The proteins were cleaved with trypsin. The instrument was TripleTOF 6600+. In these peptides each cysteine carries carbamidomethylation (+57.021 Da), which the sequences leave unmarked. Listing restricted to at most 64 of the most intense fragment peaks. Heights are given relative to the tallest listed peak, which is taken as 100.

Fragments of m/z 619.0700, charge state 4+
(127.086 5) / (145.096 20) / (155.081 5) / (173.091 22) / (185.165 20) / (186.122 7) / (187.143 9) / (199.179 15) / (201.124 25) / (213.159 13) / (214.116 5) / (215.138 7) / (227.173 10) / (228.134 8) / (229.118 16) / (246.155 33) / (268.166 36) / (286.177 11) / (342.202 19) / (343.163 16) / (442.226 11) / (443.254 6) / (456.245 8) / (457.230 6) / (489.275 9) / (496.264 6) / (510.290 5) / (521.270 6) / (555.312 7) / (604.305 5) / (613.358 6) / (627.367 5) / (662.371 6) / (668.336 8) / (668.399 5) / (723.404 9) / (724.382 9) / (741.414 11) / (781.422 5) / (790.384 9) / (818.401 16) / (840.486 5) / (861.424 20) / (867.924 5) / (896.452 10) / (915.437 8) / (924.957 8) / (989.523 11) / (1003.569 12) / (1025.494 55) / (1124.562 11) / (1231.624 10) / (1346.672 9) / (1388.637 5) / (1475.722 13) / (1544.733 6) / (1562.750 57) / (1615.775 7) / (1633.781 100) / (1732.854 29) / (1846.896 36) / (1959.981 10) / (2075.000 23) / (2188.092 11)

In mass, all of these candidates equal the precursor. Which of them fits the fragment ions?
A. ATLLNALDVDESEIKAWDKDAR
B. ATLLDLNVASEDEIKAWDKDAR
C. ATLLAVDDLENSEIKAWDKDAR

Choose B, ATLLDLNVASEDEIKAWDKDAR. Matched b and y ions stand at 12 for A, 20 for B and 11 for C.

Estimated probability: 99%
Fragment assignments:
145.096 a2+
155.081 b2-H2O+
173.091 b2+
187.143 int(TL-CO)
201.124 int(LD-CO)
215.138 int(TL)
228.134 int(LN)
229.118 int(LD)
246.155 y2+
268.166 b3-H2O+
286.177 b3+
342.202 int(LLD)
343.163 int(DLN)
443.254 int(TLLD)
456.245 int(LDLN)
489.275 y4+
604.305 y5+
627.367 b6+
723.404 b7-H2O+
724.382 b7-NH3+
741.414 b7+
790.384 y6+
840.486 b8+
861.424 y7+
915.437 y16-NH3++
989.523 y8+
1346.672 y11+
1475.722 y12+
1544.733 y13-H2O+
1562.750 y13+
1615.775 y14-H2O+
1633.781 y14+
1732.854 y15+
1846.896 y16+
1959.981 y17+
2075.000 y18+
2188.092 y19+